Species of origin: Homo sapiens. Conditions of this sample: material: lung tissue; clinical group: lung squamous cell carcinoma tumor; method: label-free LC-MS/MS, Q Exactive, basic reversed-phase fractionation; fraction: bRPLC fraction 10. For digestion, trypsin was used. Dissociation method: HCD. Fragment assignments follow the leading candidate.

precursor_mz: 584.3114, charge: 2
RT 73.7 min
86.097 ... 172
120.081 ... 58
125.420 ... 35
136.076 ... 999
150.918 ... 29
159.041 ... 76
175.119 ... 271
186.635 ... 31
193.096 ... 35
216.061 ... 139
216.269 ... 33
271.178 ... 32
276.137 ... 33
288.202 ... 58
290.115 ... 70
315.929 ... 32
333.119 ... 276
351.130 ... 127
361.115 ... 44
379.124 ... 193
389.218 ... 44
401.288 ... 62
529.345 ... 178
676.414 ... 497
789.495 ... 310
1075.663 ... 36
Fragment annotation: y1 = 175.119 | y2 = 288.202 | y3 = 401.288 | y4 = 529.345 | y5 = 676.414 | y6 = 789.495 | b1 = 159.041 | b2 = 216.061 | b3 = 379.124 | y2-NH3 = 271.178 | b3-H2O = 361.115 | a3 = 351.130 | internal FQ = 276.137 | internal LFQ = 389.218 | imm(L/I) = 86.097 | imm(F) = 120.081 | imm(Y) = 136.076
Top candidate: (carb)-DGYLFQLLR
Confidence: 0.99
Modified residues: carbamylation on the N-terminus
Chemical formula: C54H82N14O15
Calculated mass: 1166.6084 Da
Precursor error: -0.1 ppm
Explained intensity: 85%
Cleavages seen: 8 of 8
Source protein: Histidine-rich glycoprotein (HRG, P04196)
Residues: 44-52
Species: Homo sapiens
Residues whose order the peaks leave open: none